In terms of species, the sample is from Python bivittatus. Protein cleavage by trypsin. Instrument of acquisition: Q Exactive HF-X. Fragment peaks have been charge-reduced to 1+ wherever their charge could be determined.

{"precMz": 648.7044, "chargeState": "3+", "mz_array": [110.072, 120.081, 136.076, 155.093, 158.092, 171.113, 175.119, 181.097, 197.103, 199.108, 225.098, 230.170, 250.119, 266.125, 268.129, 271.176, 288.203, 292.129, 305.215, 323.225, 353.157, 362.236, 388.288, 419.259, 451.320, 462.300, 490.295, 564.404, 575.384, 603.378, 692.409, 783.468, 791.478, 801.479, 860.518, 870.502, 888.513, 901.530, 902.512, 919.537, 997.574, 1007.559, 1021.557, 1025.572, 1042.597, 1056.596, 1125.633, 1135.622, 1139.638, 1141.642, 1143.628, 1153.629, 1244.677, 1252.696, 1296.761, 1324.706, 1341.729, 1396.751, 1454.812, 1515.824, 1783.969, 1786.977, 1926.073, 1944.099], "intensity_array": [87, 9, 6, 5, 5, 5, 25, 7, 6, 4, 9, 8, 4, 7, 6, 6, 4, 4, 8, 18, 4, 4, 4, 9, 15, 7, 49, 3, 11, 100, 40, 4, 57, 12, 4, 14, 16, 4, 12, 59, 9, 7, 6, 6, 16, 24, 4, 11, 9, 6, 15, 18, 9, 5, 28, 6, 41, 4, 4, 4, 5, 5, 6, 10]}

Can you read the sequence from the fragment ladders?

Since the precursor at m/z 648.7044 has charge 3+, its neutral mass is 1943.091 Da.

The y ladder begins at 19.018 (water plus a proton) and is read from the C-terminus:
y1 175.119: +156.101 = R
y2 288.203: +113.084 = L/I
y(n) 692.409: +404.206 = unidentified residues
y(n) 791.478: +99.069 = V
y(n) 919.537: +128.059 = Q
y(n) 1056.596: +137.059 = H
y(n) 1143.628: +87.032 = S
y(n) 1244.677: +101.049 = T
y(n) 1341.729: +97.052 = P
y(n) 1454.812: +113.083 = L/I
The whole peptide (MH+) lies 489.29 above the last y ion, matching a gap that may be A + N, or G + Q, after taking off the terminal +304.21 (this step gives no order)

b-ion ladder, read starting at the N-terminus, from a single proton (1.007):
b1 362.236: +361.229 = G with the terminal +304.21
b2 419.259: +57.023 = G
b3 490.295: +71.036 = A
b4 603.378: +113.083 = L/I
b6 801.479: +198.101 = a gap that may be P + T (this step gives no order)
b7 888.513: +87.034 = S
b8 1025.572: +137.059 = H
b9 1153.629: +128.057 = Q
b10 1252.696: +99.067 = V
b12 1396.751: +144.055 = a gap that may be G + S (this step gives no order)

Between the cleavages of b 1396.751 and y 288.203, by the precursor mass: 260.15 = a gap that may be F + L/I (this step gives no order)

Sequence with mass gaps: [TMTpro]-GGALPTSHQV[gap 144.055][gap 260.15]LR. Each L may be isoleucine.

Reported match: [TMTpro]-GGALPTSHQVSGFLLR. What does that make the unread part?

Gap 144.055 -> SG (144.053)
Gap 260.15 -> FL (260.152)
Peptide mass: 1943.091 Da (calculated).

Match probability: 99%
Assignments:
ion	m/z
y1	175.119
y2	288.203
y6	692.409
y7	791.478
y8	919.537
y9	1056.596
y10	1143.628
y11	1244.677
y12	1341.729
y13	1454.812
b1	362.236
b2	419.259
b3	490.295
b4	603.378
b6	801.479
b7	888.513
b8	1025.572
b9	1153.629
b10	1252.696
b12	1396.751
y1-NH3	158.092
y2-NH3	271.176
y8-H2O	901.530
y8-NH3	902.512
y12-NH3	1324.706
b6-H2O	783.468
b7-H2O	870.502
b8-H2O	1007.559
b9-H2O	1135.622
a3	462.300
a4	575.384
a7	860.518
a8	997.574
a9	1125.633
parent	1944.099
internal-PT-CO	171.113
internal-PT-H2O	181.097
internal-SH-CO	197.103
internal-PT	199.108
internal-SH	225.098
internal-HQ	266.125
internal-SGF	292.129
internal-SHQ	353.157
imm. H	110.072
imm. F	120.081
cleaved tag	305.215